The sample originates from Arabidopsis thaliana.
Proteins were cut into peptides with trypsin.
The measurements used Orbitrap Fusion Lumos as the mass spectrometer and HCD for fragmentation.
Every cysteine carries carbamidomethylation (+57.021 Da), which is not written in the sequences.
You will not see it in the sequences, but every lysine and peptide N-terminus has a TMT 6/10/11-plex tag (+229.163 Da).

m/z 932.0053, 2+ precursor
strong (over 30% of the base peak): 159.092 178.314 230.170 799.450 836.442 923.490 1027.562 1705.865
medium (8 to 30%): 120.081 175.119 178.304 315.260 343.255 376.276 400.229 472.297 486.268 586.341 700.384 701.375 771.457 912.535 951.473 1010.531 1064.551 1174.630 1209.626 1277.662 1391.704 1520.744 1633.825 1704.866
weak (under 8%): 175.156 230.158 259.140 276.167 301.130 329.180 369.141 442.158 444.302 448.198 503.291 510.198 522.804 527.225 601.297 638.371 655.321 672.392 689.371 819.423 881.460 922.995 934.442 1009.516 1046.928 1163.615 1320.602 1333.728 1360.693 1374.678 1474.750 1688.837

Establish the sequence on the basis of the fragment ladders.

The precursor's neutral mass is 1861.996 Da, given m/z 932.0053 and charge 2+.

For the y series, read from the C-terminus and start from water plus a proton (19.018):
y1 175.119: +156.101 = R
y2 276.167: +101.048 = T
y4 503.291: +227.124 = a gap consistent with A + R, or L/I + N, or Q + V
y5 689.371: +186.080 = W
y6 836.442: +147.071 = F
y7 951.473: +115.031 = D
y8 1064.551: +113.078 = L/I
y9 1163.615: +99.064 = V
y10 1277.662: +114.047 = N
y11 1391.704: +114.042 = N
y12 1520.744: +129.040 = E
Delta (MH+ - last y): 342.26 = L/I with the terminal +229.16

b ions in order from the N-terminus, measured from a proton (1.007):
b1 343.255: +342.248 = L/I with the terminal +229.16
b2 472.297: +129.042 = E
b3 586.341: +114.044 = N
b4 700.384: +114.043 = N
b5 799.450: +99.066 = V
b6 912.535: +113.085 = L/I
b7 1027.562: +115.027 = D
b8 1174.630: +147.068 = F
b10 1474.750: +300.120 = a gap consistent with H + Y, or N + W
From the final b ion to the full peptide (MH+, water subtracted): 370.24 = a gap, not read here

Between the cleavages of b 1474.750 and y 503.291, by the precursor mass: 114.03 = N
Between the cleavages of b 1474.750 and y 276.167, by the precursor mass: 113.09 = L/I

The assignment is LENNVIDFWNITR, and calculation gives its mass as 1861.989 Da. The ladders do not distinguish L from I.

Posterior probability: 0.99
Assignments: y1 at 175.119, y2 at 276.167, y4 at 503.291, y5 at 689.371, y6 at 836.442, y7 at 951.473, y8 at 1064.551, y9 at 1163.615, y10 at 1277.662, y11 at 1391.704, y12 at 1520.744, b1 at 343.255, b2 at 472.297, b3 at 586.341, b4 at 700.384, b5 at 799.450, b6 at 912.535, b7 at 1027.562, b8 at 1174.630, b10 at 1474.750, y2-NH3 at 259.140, y4-NH3 at 486.268, y7-NH3 at 934.442, y11-NH3 at 1374.678, b7-NH3 at 1010.531, a1 at 315.260, a2 at 444.302, a4 at 672.392, a5 at 771.457, precursor-H2O^2 at 922.995, precursor-NH3^2 at 923.490, int(WN) at 301.130, int(NIT) at 329.180, int(FWN) at 448.198, imm F at 120.081, imm W at 159.092, intact tag at 230.170